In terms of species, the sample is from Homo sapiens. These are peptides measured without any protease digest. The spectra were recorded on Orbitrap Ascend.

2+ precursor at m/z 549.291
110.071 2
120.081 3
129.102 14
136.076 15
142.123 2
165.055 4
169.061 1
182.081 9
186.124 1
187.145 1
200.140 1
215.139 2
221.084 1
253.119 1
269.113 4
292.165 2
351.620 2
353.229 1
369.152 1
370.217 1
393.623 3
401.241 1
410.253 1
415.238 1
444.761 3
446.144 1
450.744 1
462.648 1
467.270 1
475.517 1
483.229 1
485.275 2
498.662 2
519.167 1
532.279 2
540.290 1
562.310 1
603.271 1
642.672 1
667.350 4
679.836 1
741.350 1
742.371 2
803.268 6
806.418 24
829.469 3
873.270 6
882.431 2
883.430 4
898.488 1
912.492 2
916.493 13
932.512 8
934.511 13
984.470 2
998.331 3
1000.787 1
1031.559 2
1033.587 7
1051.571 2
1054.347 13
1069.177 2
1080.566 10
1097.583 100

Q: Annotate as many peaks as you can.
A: imm. Y at 136.076; y1 at 182.081; y2 at 269.113; b2 at 292.165; b7++ at 415.238; precursor-H2O++ at 540.290; b4 at 562.310; y7 at 806.418; b7 at 829.469; b8-H2O at 898.488; b8 at 916.493; y8 at 934.511; precursor at 1097.583

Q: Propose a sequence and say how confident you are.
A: YKNRPGLSY, probability 99%

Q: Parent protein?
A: Zinc finger protein neuro-d4 (DPF1, Q92782), residues 204 to 212 (other genes whose proteins hold it: 2).